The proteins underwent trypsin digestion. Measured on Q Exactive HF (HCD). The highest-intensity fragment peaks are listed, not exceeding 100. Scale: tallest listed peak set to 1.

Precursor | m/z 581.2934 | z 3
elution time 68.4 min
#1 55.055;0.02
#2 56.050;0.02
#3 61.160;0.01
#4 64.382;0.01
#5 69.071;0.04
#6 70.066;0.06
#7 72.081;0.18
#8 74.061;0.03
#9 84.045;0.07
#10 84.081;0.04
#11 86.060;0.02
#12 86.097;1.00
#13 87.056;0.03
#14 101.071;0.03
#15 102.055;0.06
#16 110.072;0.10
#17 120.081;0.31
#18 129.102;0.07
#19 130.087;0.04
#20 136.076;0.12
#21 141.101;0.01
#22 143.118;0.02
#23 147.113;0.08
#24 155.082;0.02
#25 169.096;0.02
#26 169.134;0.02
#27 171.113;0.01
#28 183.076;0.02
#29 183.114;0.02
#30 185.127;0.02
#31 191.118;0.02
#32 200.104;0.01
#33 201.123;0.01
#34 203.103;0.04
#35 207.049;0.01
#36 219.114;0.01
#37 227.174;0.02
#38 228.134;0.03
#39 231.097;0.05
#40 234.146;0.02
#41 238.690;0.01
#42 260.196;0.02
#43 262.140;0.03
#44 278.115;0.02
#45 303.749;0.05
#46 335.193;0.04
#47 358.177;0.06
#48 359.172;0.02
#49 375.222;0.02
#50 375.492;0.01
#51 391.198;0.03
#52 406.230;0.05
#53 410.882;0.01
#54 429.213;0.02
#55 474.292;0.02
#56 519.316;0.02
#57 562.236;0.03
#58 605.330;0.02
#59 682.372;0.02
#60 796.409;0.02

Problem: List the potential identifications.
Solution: TEMDTAAIINYLATSK
Reliability: very strong, 99%

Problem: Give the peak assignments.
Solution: 74.061 is y(1)^2, 84.045 is imm E-H2O, 84.081 is imm K-NH3, 86.097 is imm L/I, 87.056 is imm N, 102.055 is imm E, 129.102 is y(1)-H2O, 130.087 is y(1)-NH3, 136.076 is imm Y, 147.113 is y(1), 185.127 is internal AI, 203.103 is a(2), 227.174 is internal II, 228.134 is internal IN, 231.097 is b(2), 234.146 is y(2), 278.115 is internal NY, 335.193 is y(3), 391.198 is internal INY, 406.230 is y(4), 519.316 is y(5), 682.372 is y(6), 796.409 is y(7)